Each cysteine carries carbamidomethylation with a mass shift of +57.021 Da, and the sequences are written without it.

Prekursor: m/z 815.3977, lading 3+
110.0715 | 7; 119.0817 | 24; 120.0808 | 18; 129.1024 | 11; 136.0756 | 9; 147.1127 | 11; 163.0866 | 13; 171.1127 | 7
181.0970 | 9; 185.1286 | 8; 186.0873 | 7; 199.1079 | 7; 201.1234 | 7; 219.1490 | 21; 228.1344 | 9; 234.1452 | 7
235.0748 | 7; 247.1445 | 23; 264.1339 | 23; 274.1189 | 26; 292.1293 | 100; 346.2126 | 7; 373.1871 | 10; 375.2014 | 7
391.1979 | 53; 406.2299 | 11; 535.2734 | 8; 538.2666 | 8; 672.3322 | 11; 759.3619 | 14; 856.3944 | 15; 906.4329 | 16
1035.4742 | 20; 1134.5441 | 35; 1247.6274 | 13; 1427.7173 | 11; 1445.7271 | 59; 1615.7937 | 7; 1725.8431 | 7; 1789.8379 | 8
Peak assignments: 147.1127 (y1 +K) | 234.1452 (y2 +S) | 406.2299 (y4 +TA) | 535.2734 (y5 +E) | 672.3322 (y6 +H) | 759.3619 (y7 +S) | 906.4329 (y8 +F) | 1035.4742 (y9 +E) | 1134.5441 (y10 +V) | 1247.6274 (y11 +I) | 1445.7271 (y13 +PT) | 292.1293 (b2 +TW(+3.99)) | 391.1979 (b3 +V) | 538.2666 (b4 +F) | 129.1024 (y1-H2O) | 1427.7173 (y13-H2O) | 1615.7937 (y15-CH4SO) | 1789.8379 (y16-H2O) | 274.1189 (b2-H2O) | 373.1871 (b3-H2O) | 264.1339 (a2) | 171.1127 (internal PT-CO) | 181.0970 (internal PT-H2O) | 199.1079 (internal PT) | 219.1490 (internal VF-CO) | 228.1344 (internal VQ) | 235.0748 (internal SM(+15.99)) | 247.1445 (internal VF) | 346.2126 (internal VFV) | 375.2014 (internal FVQ) | 110.0715 (H immonium) | 120.0808 (F immonium)
Putative IDs:
#1 TW(+3.99)VFVQSM(+15.99)PTIVEFSHETASK [fairly high]
Chemical formula: C110H166N26O35S
Theoretical neutral mass: 2443.1730 Da
Matched intensity: 86%
Order not fixed by the main ion series: T1-W2, V5-M8, P9-T10, T18-A19

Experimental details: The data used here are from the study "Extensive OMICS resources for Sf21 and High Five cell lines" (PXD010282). Species in the dataset: Spodoptera frugiperda and Trichoplusia ni. Conditions of this sample: strain: Sf21; material: cells; extract: tryptic peptides, high pH reversed-phase prefractionated; method: MaxQuant Andromeda peak list, HCD FTMS. Proteolysis: trypsin. Where isotope peaks gave a fragment's charge, it was converted to its singly charged m/z.